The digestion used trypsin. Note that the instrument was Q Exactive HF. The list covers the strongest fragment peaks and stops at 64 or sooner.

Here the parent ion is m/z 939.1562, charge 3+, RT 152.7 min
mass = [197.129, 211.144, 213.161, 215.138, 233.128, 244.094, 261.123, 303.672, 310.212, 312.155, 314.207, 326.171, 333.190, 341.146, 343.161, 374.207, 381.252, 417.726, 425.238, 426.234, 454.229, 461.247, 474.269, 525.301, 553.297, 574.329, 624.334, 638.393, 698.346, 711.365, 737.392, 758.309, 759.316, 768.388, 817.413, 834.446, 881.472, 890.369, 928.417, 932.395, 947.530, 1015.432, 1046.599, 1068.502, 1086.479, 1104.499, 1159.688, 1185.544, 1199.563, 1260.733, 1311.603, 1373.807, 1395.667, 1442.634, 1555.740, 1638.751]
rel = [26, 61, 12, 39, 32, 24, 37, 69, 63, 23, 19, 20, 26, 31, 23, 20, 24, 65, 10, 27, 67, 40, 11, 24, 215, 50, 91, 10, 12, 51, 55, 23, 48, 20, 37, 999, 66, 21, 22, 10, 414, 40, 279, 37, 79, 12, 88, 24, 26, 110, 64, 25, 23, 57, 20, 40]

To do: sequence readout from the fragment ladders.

Precursor at m/z 939.1562 and 3+, hence neutral mass 2814.447 Da.

Start at 19.018 (water plus a proton) and follow the y series from the C-terminus:
y ion 333.190: +314.172 = a gap that fits K + W (order open)
y ion 461.247: +128.057 = Q
y ion 574.329: +113.082 = L/I
y ion 737.392: +163.063 = Y
y ion 834.446: +97.054 = P
y ion 947.530: +113.084 = L/I
y ion 1046.599: +99.069 = V
y ion 1159.688: +113.089 = L/I
y ion 1260.733: +101.045 = T
y ion 1373.807: +113.074 = L/I
From the last y ion up to MH+: 1441.65 = residues left unassigned

b series from the N-terminal end, starting value H+ (1.007):
b ion 244.094: +243.087 = a gap that fits D + Q, or E + N, or G + W (order open)
b ion 341.146: +97.052 = P
b ion 454.229: +113.083 = L/I
b ion 553.297: +99.068 = V
b ion 624.334: +71.037 = A
b ion 711.365: +87.031 = S
b ion 768.388: +57.023 = G
b ion 881.472: +113.084 = L/I
b ion 1311.603: +430.131 = residues left unassigned
b ion 1442.634: +131.031 = M

Sequence with mass gaps: <gap 243.087>PLVASGL<gap 430.131>MLTLVLPYLQ<gap 314.172>. Each L may be isoleucine.

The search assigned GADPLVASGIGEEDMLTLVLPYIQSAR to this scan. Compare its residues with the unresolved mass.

GAD accounts for the 243.087 gap (calc. 243.086).
GEED accounts for the 430.131 gap (calc. 430.134).
SAR accounts for the 314.172 gap (calc. 314.170).
The whole peptide comes to 2814.447 Da, against 2814.447 measured.

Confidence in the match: 0.99
Fragment matches: 333.190 [y3], 461.247 [y4], 574.329 [y5], 737.392 [y6], 834.446 [y7], 417.726 [y7(2+)], 947.530 [y8], 474.269 [y8(2+)], 1046.599 [y9], 1159.688 [y10], 1260.733 [y11], 1373.807 [y12], 244.094 [b3], 341.146 [b4], 454.229 [b5], 553.297 [b6], 624.334 [b7], 711.365 [b8], 768.388 [b9], 881.472 [b10], 1311.603 [b14], 1442.634 [b15], 1555.740 [b16], 817.413 [y7-17], 1638.751 [b17-18], 426.234 [a5], 525.301 [a6], 197.129 [internal LT-18], 211.144 [internal PL], 213.161 [internal LV], 215.138 [internal LT], 233.128 [internal PY-28], 261.123 [internal PY], 310.212 [internal PLV], 314.207 [internal TLV], 326.171 [internal DPL], 374.207 [internal LPY], 381.252 [internal PLVA], 425.238 [internal DPLV]